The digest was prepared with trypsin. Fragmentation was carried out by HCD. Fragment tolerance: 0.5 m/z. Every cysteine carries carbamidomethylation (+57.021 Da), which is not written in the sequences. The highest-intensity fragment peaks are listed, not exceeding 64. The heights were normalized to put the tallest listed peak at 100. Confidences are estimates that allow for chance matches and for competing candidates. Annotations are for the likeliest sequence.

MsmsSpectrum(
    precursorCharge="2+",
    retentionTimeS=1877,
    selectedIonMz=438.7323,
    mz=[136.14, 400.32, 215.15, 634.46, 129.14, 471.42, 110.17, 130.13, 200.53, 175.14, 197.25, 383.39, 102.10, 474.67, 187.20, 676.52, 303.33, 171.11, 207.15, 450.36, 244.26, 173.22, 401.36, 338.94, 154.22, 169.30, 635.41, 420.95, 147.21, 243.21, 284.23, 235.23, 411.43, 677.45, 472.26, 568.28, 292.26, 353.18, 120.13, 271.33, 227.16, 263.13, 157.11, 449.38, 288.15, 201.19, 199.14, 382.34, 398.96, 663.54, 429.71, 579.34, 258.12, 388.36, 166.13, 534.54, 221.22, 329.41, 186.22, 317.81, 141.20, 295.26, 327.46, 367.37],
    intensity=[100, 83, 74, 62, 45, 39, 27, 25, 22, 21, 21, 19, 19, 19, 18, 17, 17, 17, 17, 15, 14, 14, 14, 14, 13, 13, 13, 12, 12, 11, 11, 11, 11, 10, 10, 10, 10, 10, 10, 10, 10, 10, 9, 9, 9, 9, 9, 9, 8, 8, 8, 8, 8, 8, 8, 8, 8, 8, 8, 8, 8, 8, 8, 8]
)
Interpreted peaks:
* 175.14 = y1
* 303.33 = y3
* 400.32 = y4
* 471.42 = y5
* 634.46 = y6
* 317.81 = y6(2+)
* 243.21 = b2
* 388.36 = b3-H2O
* 102.10 = a1
* 215.15 = a2
* 136.14 = immonium Y
* 401.36 = y4 isotope
* 472.26 = y5 isotope
* 635.41 = y6 isotope
Top hit: EIYAPAGR (firm)
Modified residues: none
Calculated monoisotopic mass: 875.4501 Da
Mass error: -0.1 ppm
Bonds covered: 5 of 7